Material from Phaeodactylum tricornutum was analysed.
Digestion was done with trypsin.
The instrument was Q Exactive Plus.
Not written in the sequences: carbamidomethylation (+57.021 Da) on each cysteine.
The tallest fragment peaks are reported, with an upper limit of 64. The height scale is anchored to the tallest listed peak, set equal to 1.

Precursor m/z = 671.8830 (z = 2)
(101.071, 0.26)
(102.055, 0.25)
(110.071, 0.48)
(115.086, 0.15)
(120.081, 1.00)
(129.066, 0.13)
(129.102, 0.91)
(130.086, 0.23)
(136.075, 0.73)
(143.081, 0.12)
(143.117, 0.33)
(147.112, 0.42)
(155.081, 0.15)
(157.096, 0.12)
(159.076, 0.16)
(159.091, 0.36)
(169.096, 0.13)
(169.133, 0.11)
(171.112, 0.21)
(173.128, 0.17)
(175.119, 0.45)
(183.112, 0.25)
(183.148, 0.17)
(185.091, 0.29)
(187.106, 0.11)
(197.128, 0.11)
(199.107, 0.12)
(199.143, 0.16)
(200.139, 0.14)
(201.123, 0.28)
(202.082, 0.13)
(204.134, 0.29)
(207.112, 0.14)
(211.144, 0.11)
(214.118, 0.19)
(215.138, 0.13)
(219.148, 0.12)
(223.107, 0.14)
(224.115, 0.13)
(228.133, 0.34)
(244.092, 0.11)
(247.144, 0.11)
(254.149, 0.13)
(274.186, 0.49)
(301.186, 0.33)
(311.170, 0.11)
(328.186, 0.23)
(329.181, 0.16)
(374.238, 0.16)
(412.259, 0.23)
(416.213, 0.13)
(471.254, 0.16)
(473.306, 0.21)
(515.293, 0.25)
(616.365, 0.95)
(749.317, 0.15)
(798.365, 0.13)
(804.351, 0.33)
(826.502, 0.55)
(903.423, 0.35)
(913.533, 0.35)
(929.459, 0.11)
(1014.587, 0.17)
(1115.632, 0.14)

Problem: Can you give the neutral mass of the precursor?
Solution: 1341.751 Da, found by subtracting 1.00728 from the m/z and multiplying the difference by 2.

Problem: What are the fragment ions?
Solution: 147.112 -> y1, 616.365 -> y6, 826.502 -> y8, 913.533 -> y9, 1014.587 -> y10, 1115.632 -> y11, 129.066 -> b2, 228.133 -> b3, 329.181 -> b4, 129.102 -> y1-H2O, 130.086 -> y1-NH3, 311.170 -> b4-H2O, 101.071 -> a2, 200.139 -> a3, 301.186 -> a4

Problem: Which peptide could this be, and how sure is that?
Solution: GAVTTSPLPGTTLK (99%)

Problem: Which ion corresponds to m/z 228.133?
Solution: What appears at m/z 228.133 is b3, namely the first 3 residues (GAV), charge 1+.

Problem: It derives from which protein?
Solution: G domain-containing protein (PHATRDRAFT_40200, B7GAR9), residues 495 to 508.

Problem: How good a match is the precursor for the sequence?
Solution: Error +0.8 ppm vs. calculated m/z 671.8825.

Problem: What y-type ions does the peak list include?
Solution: y1, y6, y8, y9, y10 and y11.